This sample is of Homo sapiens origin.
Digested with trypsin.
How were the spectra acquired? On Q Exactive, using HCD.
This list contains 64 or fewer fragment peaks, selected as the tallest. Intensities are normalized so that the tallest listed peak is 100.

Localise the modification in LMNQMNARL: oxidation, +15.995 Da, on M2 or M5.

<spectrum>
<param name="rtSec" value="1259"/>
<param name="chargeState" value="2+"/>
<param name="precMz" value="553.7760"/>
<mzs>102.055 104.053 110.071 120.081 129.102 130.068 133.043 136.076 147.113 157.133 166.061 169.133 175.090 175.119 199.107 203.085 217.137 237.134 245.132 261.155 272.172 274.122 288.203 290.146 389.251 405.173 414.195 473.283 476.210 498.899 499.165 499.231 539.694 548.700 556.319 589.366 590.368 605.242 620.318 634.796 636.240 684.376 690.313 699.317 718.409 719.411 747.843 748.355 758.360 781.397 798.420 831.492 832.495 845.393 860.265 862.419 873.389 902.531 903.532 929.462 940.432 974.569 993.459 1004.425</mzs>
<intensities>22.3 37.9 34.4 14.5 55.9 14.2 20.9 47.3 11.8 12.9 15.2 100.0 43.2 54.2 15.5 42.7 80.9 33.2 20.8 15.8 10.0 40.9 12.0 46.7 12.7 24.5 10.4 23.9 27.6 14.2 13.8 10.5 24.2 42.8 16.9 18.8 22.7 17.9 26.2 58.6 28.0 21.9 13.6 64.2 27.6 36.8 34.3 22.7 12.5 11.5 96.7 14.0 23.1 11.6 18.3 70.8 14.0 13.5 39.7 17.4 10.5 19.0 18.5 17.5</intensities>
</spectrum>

The evidence from b2 at 245.132, y5 at 620.318 and y7 at 862.419 fits M5 and not M2. The site is M5, that is, LMNQM(+15.99)NARL.

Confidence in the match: firm, 99%
Assignments: Imm-M at 104.05, a2 at 217.14, b2 at 245.13, y2 at 288.20, y4 at 473.28, y5-CH4SO at 556.32, y5 at 620.32, y6-CH4SO at 684.38, y7-CH4SO at 798.42, y7-NH3 at 845.39, y7 at 862.42, y8-CH4SO at 929.46, y8 at 993.46
Looks chimeric with: MAALESLKGGK/2 at m/z 552.81, with y1 at 147.11, b2 at 203.09, y3 at 261.16, b3 at 274.12, y4 at 389.25, y6 at 589.37, y7 at 718.41, y8 at 831.49, y9 at 902.53